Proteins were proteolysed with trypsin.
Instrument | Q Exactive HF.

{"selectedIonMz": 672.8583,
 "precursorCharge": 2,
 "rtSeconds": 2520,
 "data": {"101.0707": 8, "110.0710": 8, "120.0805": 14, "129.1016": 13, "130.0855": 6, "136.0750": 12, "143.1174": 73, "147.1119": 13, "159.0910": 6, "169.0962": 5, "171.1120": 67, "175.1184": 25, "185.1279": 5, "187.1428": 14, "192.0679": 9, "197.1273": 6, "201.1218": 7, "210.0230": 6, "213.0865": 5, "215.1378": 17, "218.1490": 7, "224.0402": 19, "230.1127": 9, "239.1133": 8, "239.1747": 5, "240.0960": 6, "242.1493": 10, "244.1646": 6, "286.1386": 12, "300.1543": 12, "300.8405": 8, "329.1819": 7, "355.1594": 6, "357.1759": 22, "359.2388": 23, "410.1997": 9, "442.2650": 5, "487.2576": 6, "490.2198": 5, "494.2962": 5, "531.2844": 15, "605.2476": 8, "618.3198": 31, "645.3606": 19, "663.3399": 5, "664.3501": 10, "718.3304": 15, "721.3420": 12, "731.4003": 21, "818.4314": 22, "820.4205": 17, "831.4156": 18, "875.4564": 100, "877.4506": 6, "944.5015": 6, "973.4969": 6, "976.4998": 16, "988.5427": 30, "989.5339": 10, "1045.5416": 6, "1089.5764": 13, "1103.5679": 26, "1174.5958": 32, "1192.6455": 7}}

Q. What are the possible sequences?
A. AVADLGSLSGDLAR
Probability correct: 0.99

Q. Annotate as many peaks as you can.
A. 143.1174 [a2] | 171.1120 [b2] | 175.1184 [y1] | 185.1279 [internal-LA] | 201.1218 [internal-SL] | 242.1493 [b3] | 286.1386 [internal-VAD] | 300.1543 [internal-ADL] | 329.1819 [a4] | 357.1759 [b4] | 359.2388 [y3] | 531.2844 [y5] | 618.3198 [y6] | 664.3501 [prec-NH3 2+] | 731.4003 [y7] | 818.4314 [y8] | 875.4564 [y9] | 988.5427 [y10] | 1103.5679 [y11] | 1174.5958 [y12]

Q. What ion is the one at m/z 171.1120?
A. mz=171.1120; ion=b2; description=the first 2 residues (AV), charge 1+

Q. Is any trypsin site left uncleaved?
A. Count: 0.